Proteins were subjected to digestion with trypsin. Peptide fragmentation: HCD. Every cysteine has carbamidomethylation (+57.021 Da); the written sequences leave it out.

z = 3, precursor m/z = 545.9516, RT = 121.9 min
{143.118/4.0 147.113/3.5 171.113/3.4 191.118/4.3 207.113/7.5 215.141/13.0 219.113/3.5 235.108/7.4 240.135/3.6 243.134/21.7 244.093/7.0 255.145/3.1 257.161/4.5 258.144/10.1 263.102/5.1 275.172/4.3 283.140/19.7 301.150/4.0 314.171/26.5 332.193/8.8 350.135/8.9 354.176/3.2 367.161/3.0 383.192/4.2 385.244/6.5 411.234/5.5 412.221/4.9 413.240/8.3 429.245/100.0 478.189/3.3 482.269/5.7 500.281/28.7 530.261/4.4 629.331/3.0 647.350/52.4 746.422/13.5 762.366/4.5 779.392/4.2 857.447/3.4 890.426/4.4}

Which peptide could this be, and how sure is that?
#1 LEAVSFDQVFAPGQK | confident

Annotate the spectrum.
147.113: y1, 275.172: y2, 332.193: y3, 429.245: y4, 746.422: y7, 243.134: b2, 314.171: b3, 413.240: b4, 762.366: b7, 890.426: b8, 257.161: y2-18, 258.144: y2-17, 411.234: y4-18, 412.221: y4-17, 857.447: y8-17, 629.331: b6-18, 215.141: a2, 385.244: a4, 143.118: int AV-28, 171.113: int AV, 191.118: int FA-28, 207.113: int SF-28, 219.113: int FA, 235.108: int SF, 244.093: int DQ, 263.102: int FD, 283.140: int PGQ, 350.135: int SFD, 354.176: int APGQ

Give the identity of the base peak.
The peak at m/z 429.245 belongs to y4, i.e. the last 4 residues (PGQK), charge 1+.

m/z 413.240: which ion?
m/z 413.240 is labelled b4, which refers to the first 4 residues (LEAV), charge 1+.

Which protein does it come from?
EF-hand domain-containing protein (Bd2723, Q6MJP7, Bdellovibrio bacteriovorus), residues 160 to 174.

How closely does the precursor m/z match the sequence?
That is an error of +1.6 ppm, since the calculated m/z is 545.9508.